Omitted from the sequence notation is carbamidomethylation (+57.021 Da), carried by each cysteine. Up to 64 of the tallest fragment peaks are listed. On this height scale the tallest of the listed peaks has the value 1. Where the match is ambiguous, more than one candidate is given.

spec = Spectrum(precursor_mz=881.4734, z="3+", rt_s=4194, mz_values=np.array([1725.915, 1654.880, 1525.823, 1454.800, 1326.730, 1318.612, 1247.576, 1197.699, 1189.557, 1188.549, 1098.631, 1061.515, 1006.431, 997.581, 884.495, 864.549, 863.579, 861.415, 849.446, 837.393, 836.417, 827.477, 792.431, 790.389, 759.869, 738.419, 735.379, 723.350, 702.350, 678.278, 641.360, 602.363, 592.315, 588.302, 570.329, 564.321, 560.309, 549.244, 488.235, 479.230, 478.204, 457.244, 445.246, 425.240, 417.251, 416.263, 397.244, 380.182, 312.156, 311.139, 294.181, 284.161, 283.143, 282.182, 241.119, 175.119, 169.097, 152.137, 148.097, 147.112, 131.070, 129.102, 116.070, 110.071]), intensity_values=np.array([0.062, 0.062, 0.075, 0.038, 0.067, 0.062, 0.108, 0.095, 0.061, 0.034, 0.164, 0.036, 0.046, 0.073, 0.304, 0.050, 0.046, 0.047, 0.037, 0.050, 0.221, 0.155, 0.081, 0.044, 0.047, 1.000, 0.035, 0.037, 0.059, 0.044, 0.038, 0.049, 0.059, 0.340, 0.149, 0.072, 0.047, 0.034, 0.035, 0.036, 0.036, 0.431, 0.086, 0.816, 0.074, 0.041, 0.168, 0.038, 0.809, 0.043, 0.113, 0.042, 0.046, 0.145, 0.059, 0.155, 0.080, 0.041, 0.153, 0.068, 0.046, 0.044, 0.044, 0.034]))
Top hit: [+28.0313]-VIAQPENHAEAQEVTIGPQSVAVAR, probable, 90%
Calculated mass: 2641.3824 Da; Protein: Nectin-2 (Nectin2, P32507); Observed mass: 2641.398 Da
Fragment ions: 110.071 -> Imm-H, 175.119 -> y1, 416.263 -> y4, 602.363 -> y6, 723.350 -> b13^2, 827.477 -> y8, 884.495 -> y9, 997.581 -> y10, 1098.631 -> y11, 1197.699 -> y12, 1326.730 -> y13, 1454.800 -> y14, 1525.823 -> y15, 1654.880 -> y16, 1725.915 -> y17

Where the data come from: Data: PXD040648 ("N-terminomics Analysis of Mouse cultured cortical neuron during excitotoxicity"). Sample from Mus musculus. Experimental condition: strain: C57BL/6; material: primary cortical neurons (embryonic, 7 days in vitro); medium: neurobasal medium with B27; extract: N-terminal peptide enrichment (TAILS); fraction: fraction 1. The protease here was trypsin. The instrument in this experiment was LTQ Orbitrap; ions were fragmented by HCD.